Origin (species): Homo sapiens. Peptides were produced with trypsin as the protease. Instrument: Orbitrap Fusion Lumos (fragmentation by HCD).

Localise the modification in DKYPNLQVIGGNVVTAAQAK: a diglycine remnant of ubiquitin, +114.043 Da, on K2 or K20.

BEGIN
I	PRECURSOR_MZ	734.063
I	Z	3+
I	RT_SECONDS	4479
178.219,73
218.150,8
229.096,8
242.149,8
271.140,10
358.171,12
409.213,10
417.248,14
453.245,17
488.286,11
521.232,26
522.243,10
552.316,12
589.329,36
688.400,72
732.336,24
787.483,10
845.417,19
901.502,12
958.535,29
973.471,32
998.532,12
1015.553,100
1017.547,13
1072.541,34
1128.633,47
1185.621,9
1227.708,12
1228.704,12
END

The modified site is K2, giving DK[+114.0429]YPNLQVIGGNVVTAAQAK. The assignment to K2 agrees with y6 at 589.329, y7 at 688.400 and y12 at 1128.633, while the assignment to K20 does not.

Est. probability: 99%
Peak annotations: y2 218.150; int. LQ 242.149; int. GNV 271.140; b2 358.171; y4 417.248; int. PNLQ 453.245; y5 488.286; b3 521.232; int. PNLQV 552.316; y6 589.329; y7 688.400; b5 732.336; b6 845.417; y9 901.502; y10 958.535; b7 973.471; y11-NH3 998.532; y11 1015.553; b8 1072.541; y12 1128.633; b9 1185.621; y13 1227.708; y13 13C 1228.704